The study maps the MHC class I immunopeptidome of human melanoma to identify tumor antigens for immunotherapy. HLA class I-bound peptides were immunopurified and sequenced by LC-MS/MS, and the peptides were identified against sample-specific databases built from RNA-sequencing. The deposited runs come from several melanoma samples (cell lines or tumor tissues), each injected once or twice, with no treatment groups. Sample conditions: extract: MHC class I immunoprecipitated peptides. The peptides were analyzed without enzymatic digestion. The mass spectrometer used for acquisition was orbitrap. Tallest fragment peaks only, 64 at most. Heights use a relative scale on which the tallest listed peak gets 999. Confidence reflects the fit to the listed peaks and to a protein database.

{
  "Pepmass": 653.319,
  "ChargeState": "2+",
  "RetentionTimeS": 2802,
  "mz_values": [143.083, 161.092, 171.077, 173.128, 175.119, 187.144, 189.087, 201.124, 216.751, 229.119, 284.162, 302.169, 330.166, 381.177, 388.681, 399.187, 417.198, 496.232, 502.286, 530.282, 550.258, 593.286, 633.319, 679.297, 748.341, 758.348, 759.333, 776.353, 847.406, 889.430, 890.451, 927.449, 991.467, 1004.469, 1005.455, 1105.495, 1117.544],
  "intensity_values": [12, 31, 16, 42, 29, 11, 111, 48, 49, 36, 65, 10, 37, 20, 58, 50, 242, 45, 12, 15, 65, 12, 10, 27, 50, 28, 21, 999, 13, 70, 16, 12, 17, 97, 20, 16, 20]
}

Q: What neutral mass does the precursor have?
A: It is 1304.623 Da, since (m/z − 1.00728) × 2 gives that value.

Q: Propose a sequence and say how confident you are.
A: STLDIPEGGSSSR [near certain]

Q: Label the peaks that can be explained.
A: a2 (161.092); b2-H2O (171.077); y1 (175.119); b2 (189.087); internal-LD-CO (201.124); internal-LD (229.119); b3-H2O (284.162); b3 (302.169); internal-TLD (330.166); y8 2+ (388.681); b4-H2O (399.187); b4 (417.198); a5 (502.286); b5 (530.282); y6 (550.258); y7 (679.297); y8-H2O (758.348); y8-NH3 (759.333); y8 (776.353); y9 (889.430); y10 (1004.469); y11 (1117.544)

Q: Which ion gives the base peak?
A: Peak at m/z 776.353, assigned y8: the last 8 residues (PEGGSSSR), charge 1+.

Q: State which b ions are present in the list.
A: b2, b3, b4 and b5.

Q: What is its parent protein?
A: Ankyrin repeat and IBR domain-containing protein 1 (ANKIB1, Q9P2G1), residues 796 to 808.

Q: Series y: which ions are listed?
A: y1, y6, y7, y8, y9, y10 and y11.